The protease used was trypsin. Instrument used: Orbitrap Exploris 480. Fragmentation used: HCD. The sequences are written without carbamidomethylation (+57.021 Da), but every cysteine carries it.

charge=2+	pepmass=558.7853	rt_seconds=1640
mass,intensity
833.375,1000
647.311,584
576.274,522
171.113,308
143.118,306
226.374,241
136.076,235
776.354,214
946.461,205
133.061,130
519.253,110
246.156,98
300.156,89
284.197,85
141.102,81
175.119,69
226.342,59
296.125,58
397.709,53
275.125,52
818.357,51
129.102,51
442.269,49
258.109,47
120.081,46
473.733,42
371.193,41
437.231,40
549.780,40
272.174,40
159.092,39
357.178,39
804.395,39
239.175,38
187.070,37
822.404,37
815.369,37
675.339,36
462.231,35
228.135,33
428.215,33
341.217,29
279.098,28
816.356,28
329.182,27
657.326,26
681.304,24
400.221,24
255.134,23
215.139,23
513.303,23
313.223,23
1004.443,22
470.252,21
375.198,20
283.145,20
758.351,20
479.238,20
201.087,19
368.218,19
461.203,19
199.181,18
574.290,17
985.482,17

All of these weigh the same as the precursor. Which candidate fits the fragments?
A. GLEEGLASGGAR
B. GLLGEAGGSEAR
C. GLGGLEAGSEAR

Option B: GLLGEAGGSEAR.

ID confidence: 99%
Fragment ions:
  833.375 y9
  647.311 y7
  576.274 y6
  171.113 b2
  143.118 a2
  776.354 y8
  946.461 y10
  519.253 y5
  246.156 y2
  300.156 LGE internal
  284.197 b3
  175.119 y1
  258.109 GEA internal
  473.733 y10++
  371.193 LGEA internal
  549.780 precursor-H2O++
  187.070 GE internal
  815.369 y9-H2O
  462.231 y4
  341.217 b4
  816.356 y9-NH3
  313.223 a4
  375.198 y3
  201.087 EA internal